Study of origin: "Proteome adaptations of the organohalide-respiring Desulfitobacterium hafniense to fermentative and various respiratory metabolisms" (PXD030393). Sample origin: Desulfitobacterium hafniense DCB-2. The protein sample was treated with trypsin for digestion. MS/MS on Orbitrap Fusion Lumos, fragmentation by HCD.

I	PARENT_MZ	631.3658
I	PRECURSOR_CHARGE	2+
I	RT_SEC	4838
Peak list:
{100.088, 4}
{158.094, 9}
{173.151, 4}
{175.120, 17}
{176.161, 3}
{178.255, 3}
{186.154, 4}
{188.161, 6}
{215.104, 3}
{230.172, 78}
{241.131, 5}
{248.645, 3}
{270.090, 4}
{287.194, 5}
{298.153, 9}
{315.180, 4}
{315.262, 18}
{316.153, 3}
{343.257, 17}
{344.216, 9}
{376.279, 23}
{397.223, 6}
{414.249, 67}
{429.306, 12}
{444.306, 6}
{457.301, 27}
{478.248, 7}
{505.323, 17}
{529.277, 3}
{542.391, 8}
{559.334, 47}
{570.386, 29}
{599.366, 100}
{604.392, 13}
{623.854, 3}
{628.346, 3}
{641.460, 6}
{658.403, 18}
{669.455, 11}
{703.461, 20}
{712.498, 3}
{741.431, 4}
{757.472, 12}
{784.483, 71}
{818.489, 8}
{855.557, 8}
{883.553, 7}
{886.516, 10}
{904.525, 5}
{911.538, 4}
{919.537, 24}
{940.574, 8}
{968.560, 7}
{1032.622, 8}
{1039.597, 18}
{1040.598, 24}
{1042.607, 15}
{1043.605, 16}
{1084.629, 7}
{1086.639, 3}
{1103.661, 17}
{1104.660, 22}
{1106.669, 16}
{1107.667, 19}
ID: (tmt)-GGLIVDVGM(ox)R 99%
Formula: C51[13C]4H97N14[15N]O16S | Calculated mass: 1260.7063 Da | Precursor error: +8.5 ppm | Share of listed intensity explained: 51% | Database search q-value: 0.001 | From protein: 4-hydroxy-3-methylbut-2-enyl diphosphate reductase (ispH, B8G2Q3) | Organism: Desulfitobacterium hafniense | Order taken from the database: none
Ion assignments:
  158.09 y1-NH3
  175.12 y1
  230.17 intact tag
  287.19 b1
  315.18 y3-CH4SO
  344.22 b2
  414.25 y4-CH4SO
  429.31 a3
  457.30 b3
  478.25 y4
  529.28 y5-CH4SO
  542.39 a4
  570.39 b4
  599.37 p-CH4SO^2
  628.35 y6-CH4SO
  641.46 a5
  669.46 b5
  741.43 y7-CH4SO
  784.48 b6
  855.56 a7
  883.55 b7
  911.54 y9-CH4SO
  940.57 b8
Further peaks fit a co-eluting peptide: (tmt)-ITDVVEK(tmt) (2+, m/z 631.40): y1 376.28, b2 444.31, y2 505.32, b3 559.33, y3 604.39, b4 658.40, y4 703.46, b5 757.47, y5 818.49, b6 886.52, y6 919.54